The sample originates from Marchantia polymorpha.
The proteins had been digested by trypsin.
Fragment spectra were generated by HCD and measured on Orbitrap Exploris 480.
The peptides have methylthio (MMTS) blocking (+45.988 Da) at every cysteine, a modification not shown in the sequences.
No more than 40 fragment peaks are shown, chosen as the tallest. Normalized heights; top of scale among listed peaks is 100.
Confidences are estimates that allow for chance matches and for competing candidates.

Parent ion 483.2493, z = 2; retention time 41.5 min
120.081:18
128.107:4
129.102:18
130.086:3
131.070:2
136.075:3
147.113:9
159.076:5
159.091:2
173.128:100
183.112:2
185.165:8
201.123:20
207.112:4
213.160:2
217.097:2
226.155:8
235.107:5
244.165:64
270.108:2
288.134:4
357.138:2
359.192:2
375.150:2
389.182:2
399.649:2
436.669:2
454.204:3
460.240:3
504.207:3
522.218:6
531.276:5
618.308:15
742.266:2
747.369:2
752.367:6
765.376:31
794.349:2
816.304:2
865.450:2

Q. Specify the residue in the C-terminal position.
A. The residue is lysine (K).

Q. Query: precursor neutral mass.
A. Subtract 1.00728 from the m/z and multiply the result by 2: 964.484 Da.

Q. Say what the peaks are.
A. 147.113 [y1 +K], 244.165 [y2 +P], 359.192 [y3 +D], 460.240 [y4 +T], 531.276 [y5 +A], 618.308 [y6 +S], 765.376 [y7 +F], 201.123 [b2 +TV], 129.102 [y1-H2O], 130.086 [y1-NH3], 226.155 [y2-H2O], 747.369 [y7-H2O], 183.112 [b2-H2O], 173.128 [a2], 159.076 [internal SA], 207.112 [internal FS-CO], 217.097 [internal FS-H2O], 235.107 [internal FS], 375.150 [internal SATD], 120.081 [immonium F]

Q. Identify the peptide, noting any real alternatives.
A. TVFSATDPK
Match confidence: almost certain

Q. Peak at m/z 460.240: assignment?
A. You are looking at y4 at m/z 460.240, which corresponds to the last 4 residues (TDPK), charge 1+.